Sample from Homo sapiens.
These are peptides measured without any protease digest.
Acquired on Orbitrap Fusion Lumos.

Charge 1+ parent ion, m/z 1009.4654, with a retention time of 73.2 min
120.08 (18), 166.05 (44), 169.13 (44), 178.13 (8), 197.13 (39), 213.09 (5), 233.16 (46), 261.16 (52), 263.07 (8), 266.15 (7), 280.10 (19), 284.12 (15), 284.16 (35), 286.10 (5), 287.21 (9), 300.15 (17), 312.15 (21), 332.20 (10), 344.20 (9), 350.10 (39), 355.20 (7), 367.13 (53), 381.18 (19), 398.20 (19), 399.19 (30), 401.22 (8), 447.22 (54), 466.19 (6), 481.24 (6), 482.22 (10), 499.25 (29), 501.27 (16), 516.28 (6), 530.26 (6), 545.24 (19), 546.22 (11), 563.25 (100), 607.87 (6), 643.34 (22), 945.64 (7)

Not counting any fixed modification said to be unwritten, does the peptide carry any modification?
Yes, the peptide is modified: oxidation on M9.

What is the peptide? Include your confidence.
FLADPVSNM(ox)
Estimated probability: 99%

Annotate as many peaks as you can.
563.25 [y5], 447.22 [b4], 367.13 [y3], 261.16 [b2], 233.16 [a2], 166.05 [y1], 169.13 [internal PV-CO], 197.13 [internal PV], 284.16 [internal PVS], 399.19 [internal DPVS], 499.25 [y5-CH4SO], 643.34 [b6], 312.15 [internal DPV], 280.10 [y2], 398.20 [internal PVSN], 545.24 [y5-H2O], 120.08 [imm F], 300.15 [internal LAD], 284.12 [internal ADP], 546.22 [y5-NH3], 332.20 [b3], 266.15 [internal PVS-H2O], 466.19 [y4], 213.09 [internal DP]

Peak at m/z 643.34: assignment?
Assignment for m/z 643.34: b6, i.e. the first 6 residues (FLADPV), charge 1+.

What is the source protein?
Protein YIF1B (YIF1B, Q5BJH7), residues 72 to 80.

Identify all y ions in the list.
y1, y2, y3, y4 and y5.